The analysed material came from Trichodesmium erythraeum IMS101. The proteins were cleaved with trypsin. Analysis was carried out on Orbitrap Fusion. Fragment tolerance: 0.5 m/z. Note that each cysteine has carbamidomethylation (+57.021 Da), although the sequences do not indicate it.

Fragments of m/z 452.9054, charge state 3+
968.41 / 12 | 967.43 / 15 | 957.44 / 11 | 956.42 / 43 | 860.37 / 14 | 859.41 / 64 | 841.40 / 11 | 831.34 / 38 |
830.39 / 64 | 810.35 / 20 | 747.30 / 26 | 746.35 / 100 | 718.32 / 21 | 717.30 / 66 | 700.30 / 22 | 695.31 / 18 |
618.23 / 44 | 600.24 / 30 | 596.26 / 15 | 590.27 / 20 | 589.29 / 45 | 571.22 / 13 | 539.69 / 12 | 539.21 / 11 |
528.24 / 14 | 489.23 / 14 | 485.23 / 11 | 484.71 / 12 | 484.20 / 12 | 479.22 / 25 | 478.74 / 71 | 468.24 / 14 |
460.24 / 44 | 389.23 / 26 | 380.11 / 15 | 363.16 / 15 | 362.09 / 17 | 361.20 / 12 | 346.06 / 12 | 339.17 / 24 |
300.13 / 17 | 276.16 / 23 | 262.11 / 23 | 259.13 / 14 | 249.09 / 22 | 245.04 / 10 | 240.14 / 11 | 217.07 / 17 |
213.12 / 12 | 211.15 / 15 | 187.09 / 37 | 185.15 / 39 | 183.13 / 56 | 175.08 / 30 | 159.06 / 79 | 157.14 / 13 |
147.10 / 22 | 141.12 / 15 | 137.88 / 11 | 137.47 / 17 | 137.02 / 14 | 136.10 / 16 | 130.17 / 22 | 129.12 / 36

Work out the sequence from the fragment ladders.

Precursor neutral mass is 1355.694 Da (m/z 452.9054, charge state 3+).

y series, C-terminal end first, starting from the mass of water plus a proton (19.018):
y1 175.08: +156.06 = R
y2 276.16: +101.08 = T
y3 389.23: +113.07 = L/I
y4 460.24: +71.01 = A
y5 589.29: +129.05 = E
y6 717.30: +128.01 = K/Q
y7 830.39: +113.09 = L/I
y8 967.43: +137.04 = H
What is left from the last y ion to MH+: 389.27 = residues not identified by this step

These singly charged ions give only part of the sequence: <389.27>HL(K/Q)EALTR. L stands for leucine or isoleucine, which have the same mass.

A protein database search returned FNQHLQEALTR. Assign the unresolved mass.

389.27: FNQ, 389.170 by calculation
Calculated mass 1355.695 Da; observed 1355.694 Da.

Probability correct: 0.99
Ion assignments:
ion	m/z
y1	175.08
y2	276.16
y3	389.23
y4	460.24
y5	589.29
y6	717.30
y7	830.39
y8	967.43
y8++	484.20
b2	262.11
y2-NH3	259.13
y6-NH3	700.30
b2-NH3	245.04
a3	362.09
y5 iso1	590.27
y6 iso1	718.32
y7 iso1	831.34